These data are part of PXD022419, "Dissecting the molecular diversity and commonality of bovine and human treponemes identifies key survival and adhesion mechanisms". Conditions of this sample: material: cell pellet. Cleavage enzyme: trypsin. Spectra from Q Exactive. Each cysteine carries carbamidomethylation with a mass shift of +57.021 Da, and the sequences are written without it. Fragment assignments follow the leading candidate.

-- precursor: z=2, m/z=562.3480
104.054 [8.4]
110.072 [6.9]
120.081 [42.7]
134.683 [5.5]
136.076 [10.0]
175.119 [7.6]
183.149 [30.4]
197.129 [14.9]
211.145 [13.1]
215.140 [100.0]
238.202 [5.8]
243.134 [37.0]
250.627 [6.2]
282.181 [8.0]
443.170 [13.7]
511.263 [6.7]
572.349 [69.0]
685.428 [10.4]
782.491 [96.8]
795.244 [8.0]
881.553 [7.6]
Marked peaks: 215.14 -> a2; 782.49 -> y7; 572.35 -> y5; 243.13 -> b2; 183.15 -> PI-CO internal; 197.13 -> VP internal; 211.15 -> PI internal; 685.43 -> y6; 282.18 -> PIA internal; 175.12 -> y1; 881.55 -> y8
Candidate: EIVPIAVNLR (confidence 99%)
Elemental formula: C51H90N14O14
Bonds covered: 5 of 9